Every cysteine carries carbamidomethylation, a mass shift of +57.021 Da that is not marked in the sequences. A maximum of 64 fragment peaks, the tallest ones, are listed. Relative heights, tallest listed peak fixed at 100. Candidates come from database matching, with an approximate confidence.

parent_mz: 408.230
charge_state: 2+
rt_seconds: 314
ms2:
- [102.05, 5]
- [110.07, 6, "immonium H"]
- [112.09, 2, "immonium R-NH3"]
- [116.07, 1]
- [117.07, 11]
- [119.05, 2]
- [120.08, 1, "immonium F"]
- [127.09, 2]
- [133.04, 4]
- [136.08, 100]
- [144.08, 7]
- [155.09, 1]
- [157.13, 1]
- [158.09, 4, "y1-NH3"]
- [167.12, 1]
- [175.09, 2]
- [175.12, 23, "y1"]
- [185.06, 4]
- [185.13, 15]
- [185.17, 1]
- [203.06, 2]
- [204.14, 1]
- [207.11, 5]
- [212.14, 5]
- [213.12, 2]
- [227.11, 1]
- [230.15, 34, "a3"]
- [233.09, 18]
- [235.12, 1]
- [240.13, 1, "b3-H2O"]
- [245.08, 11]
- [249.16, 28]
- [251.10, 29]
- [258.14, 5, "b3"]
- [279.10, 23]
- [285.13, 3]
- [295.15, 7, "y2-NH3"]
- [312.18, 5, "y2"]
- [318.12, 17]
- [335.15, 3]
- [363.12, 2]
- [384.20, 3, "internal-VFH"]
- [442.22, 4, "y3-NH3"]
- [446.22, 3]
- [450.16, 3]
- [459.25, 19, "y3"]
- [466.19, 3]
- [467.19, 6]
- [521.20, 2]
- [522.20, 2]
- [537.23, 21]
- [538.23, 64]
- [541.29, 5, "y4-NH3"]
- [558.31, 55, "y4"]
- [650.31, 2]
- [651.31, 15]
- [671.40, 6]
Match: IGSVFHR
Confidence: 95%
Intensity explained: 29%; Cleavages seen: 4 of 6; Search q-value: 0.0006

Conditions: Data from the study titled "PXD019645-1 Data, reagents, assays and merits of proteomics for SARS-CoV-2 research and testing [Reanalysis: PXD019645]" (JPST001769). Proteins were digested with trypsin. Acquisition instrument: Orbitrap Fusion Lumos.